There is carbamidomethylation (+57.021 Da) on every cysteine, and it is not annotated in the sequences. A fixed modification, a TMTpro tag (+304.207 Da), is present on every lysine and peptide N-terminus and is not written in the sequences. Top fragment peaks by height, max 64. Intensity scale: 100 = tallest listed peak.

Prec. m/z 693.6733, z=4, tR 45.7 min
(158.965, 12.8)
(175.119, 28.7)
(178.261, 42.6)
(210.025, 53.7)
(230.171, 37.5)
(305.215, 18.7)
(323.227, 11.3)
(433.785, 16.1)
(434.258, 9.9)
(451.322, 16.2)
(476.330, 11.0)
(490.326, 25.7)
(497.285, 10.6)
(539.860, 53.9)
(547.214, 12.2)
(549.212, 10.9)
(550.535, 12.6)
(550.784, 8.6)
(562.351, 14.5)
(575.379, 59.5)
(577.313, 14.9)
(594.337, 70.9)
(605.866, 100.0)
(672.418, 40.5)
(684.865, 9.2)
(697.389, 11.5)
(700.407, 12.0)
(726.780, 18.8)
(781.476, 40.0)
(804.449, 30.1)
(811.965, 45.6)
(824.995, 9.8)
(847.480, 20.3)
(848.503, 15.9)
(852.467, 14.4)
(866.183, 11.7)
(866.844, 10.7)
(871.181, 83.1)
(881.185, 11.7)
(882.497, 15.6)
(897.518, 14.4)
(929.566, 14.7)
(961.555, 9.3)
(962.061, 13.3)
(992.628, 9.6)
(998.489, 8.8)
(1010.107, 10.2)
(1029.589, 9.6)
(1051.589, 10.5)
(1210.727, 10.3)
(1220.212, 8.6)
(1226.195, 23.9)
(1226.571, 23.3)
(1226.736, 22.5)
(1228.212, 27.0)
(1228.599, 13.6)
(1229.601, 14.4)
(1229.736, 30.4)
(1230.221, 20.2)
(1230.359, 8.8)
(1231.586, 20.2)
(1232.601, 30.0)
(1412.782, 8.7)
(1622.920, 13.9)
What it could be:
- EKIVAPISDSPKPPPQR 99%
PTMs: only the fixed ones
Mass error: +4.1 ppm
Matched intensity: 43%
Bonds covered: 11 of 16
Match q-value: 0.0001
Protein match: 6-phosphogluconolactonase (Pgls, Q9CQ60)
Position in protein: 169-185
Observed mass: 2770.664 Da
Explained peaks: 605.866 -> y8^2 | 594.337 -> y5 | 575.379 -> b5^2 | 539.860 -> b4^2 | 811.965 -> y12^2 | 781.476 -> b9^2 | 175.119 -> y1 | 490.326 -> b3^2 | 1226.736 -> b15-NH3^2 | 847.480 -> y13^2 | 726.780 -> b12^3 | 305.215 -> intact tag | 433.785 -> b2^2 | 577.313 -> y5-NH3 | 562.351 -> y7^2 | 1622.920 -> y12 | 497.285 -> y4 | 1210.727 -> y8 | 434.258 -> b1 | 824.995 -> b10^2 | 1412.782 -> y10

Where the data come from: organism=Mus musculus. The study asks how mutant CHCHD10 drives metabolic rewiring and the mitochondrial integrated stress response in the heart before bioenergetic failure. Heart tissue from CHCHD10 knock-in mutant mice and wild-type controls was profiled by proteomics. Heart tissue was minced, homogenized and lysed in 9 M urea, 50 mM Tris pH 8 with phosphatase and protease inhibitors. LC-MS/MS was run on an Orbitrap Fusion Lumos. Conditions of this sample: material: heart. The peptides result from digestion with trypsin. How were the spectra acquired? On Orbitrap Fusion Lumos, using HCD.